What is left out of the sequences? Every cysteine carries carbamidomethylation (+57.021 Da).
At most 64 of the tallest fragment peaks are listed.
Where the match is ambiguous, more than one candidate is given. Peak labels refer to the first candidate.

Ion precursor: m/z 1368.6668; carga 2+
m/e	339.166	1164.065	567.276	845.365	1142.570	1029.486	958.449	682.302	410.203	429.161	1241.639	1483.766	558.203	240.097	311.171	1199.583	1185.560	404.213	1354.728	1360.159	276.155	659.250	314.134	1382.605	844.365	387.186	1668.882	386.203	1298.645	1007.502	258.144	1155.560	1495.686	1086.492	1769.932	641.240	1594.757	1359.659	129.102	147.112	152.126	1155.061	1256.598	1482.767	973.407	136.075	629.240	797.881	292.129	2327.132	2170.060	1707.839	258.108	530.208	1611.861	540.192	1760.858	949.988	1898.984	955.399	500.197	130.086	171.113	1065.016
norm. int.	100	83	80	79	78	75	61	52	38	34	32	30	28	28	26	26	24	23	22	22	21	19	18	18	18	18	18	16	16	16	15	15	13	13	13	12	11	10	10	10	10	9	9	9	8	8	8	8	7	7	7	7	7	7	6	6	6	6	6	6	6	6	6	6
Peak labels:
y(1)-H2O	129.10
y(1)-NH3	130.09
Imm-Y	136.08
y(1)	147.11
int(VA)	171.11
b(2)	240.10
int(QE)	258.11
y(2)-H2O	258.14
y(2)	276.16
int(YQ)	292.13
a(3)	311.17
int(PTD)	314.13
b(3)	339.17
y(3)-H2O	386.20
y(3)-NH3	387.19
y(3)	404.21
b(4)	410.20
int(PTDD)	429.16
int(PTDDE)	558.20
y(4)	567.28
int(PTDDET)	659.25
y(5)	682.30
b(15)^2	797.88
y(6)	845.37
y(16)^2	949.99
y(7)	958.45
y(17)^2	1007.50
y(8)	1029.49
y(18)^2	1065.02
y(9)	1142.57
y(20)-H2O^2	1155.06
y(20)-NH3^2	1155.56
y(20)^2	1164.07
y(21)^2	1199.58
y(10)	1241.64
y(11)	1354.73
prec-H2O^2	1359.66
prec-NH3^2	1360.16
b(13)	1382.61
y(12)	1483.77
b(14)	1495.69
b(15)	1594.76
y(13)	1611.86
y(14)	1668.88
b(16)	1707.84
b(17)-H2O	1760.86
y(15)	1769.93
y(16)	1898.98
b(20)	2170.06
y(20)	2327.13
Leading candidate: [-17.0265]-QQVAPTDDETGKELVLALYDYQEK (confidence 0.99)
PTMs: cyclisation to pyroglutamate on the N-terminus | Elemental formula: C121H186N28O44 | Theoretical neutral mass: 2735.3178 Da | Cleavages seen: 21 of 23 | From protein: Spectrin alpha chain, non-erythrocytic 1 (SPTAN1, Q13813) | Taxon: Homo sapiens | Neutral mass: 2735.319 Da | Order not shown by the fragments: Q1-Q2, P5-T6

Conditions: Sample from Homo sapiens. Recorded for this sample: material: right atrium biopsy; clinical group: mitral valve regurgitation; fraction: 8. Proteins were cut into peptides with trypsin. Instrument: Q Exactive; fragmentation: HCD.